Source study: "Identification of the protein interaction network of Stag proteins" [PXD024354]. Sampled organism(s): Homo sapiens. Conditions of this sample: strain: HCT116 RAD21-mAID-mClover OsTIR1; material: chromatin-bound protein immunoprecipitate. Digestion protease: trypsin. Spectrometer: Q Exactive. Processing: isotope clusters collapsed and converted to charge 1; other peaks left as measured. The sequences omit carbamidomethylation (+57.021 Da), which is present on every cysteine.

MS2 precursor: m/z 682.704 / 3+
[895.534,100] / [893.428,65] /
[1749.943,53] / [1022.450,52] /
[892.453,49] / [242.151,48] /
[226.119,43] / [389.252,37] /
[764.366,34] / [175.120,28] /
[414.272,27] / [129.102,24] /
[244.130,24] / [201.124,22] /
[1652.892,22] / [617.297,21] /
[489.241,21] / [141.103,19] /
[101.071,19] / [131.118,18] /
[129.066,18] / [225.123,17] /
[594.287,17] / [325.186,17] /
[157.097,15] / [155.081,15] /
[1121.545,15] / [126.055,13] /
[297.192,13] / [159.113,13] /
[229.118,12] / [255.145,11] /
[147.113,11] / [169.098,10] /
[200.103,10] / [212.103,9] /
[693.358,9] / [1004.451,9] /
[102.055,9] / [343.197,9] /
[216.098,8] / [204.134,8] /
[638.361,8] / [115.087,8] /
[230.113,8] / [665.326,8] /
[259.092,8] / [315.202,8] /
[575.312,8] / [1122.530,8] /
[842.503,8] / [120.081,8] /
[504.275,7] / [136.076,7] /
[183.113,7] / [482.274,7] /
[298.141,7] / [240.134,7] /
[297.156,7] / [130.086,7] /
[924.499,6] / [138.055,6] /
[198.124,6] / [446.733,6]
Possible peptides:
1. AGAPPPSGSAVSTAPQQKPIGK | 90%
Calculated mass: 2045.0906 Da
Cleavages seen: 10 of 21
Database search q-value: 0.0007
Protein: SRSF protein kinase 2 (SRPK2, P78362)
Organism: Homo sapiens
Residues whose order the peaks leave open: A1-G2, P6-V11, S12-A14, P15-K18
Interpreted peaks: a2 101.071; b2 129.066; y1-H2O 129.102; y1-NH3 130.086; y1 147.113; y3^2 159.113; b3 200.103; y2 204.134; int(GSA) 216.098; int(GAP) 226.119; b4 297.156; y4 414.272; int(PQQK) 482.274; b11 892.453; y8 895.534; y17 1652.892; y18 1749.943